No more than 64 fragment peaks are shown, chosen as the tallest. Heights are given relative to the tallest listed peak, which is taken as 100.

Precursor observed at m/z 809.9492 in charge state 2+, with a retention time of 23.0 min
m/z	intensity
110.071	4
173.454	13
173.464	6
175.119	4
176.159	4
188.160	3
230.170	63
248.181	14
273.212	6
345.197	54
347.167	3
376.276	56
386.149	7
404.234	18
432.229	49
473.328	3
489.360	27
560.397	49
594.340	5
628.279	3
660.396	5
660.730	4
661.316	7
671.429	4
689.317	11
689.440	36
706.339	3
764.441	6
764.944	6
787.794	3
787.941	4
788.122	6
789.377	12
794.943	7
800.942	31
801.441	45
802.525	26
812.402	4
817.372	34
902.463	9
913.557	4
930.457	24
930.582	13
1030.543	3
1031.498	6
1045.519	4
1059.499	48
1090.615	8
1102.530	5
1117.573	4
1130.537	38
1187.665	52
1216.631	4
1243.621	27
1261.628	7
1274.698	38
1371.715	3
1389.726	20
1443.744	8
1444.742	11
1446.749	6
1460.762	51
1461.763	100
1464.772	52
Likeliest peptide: [TMT6plex]-DSPC[Carbamidomethyl]QLEALK[TMT6plex] [99%]
Modifications: a TMT 6/10/11-plex tag on the N-terminus, carbamidomethylation on C4 and a TMT 6/10/11-plex tag on K10
Molecular formula: C64[13C]8H121N15[15N]2O22S
Monoisotopic mass: 1617.8802 Da
Error: +2.3 ppm
Matched intensity: 67%
Cleavages seen: 9 of 9
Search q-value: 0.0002
Protein match: Ribonuclease inhibitor (RNH1, P13489)
Protein positions: 196-205
Protein's organism: Homo sapiens
Stretches of unproven order: none
Peak labels: 376.276: y1, 489.360: y2, 560.397: y3, 689.440: y4, 802.525: y5, 930.582: y6, 1090.615: y7, 1187.665: y8, 594.340: y8++, 1274.698: y9, 345.197: b1, 432.229: b2, 689.317: b4, 817.372: b5, 930.457: b6, 1059.499: b7, 1130.537: b8, 1243.621: b9, 671.429: y4-H2O, 913.557: y6-NH3, 404.234: a2, 661.316: a4, 789.377: a5, 902.463: a6, 1031.498: a7, 800.942: p-H2O++, 801.441: p-NH3++, 386.149: internal-PC[Carbamidomethyl]Q, 628.279: internal-PC[Carbamidomethyl]QLE, 230.170: tag ion

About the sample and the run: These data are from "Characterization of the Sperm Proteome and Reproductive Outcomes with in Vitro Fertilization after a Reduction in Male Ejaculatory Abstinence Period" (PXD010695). The origin of the sample is Homo sapiens. Experimental condition: material: sperm from semen; clinical group: normal. Protease used: trypsin. Which instrument and fragmentation? Orbitrap Fusion and HCD.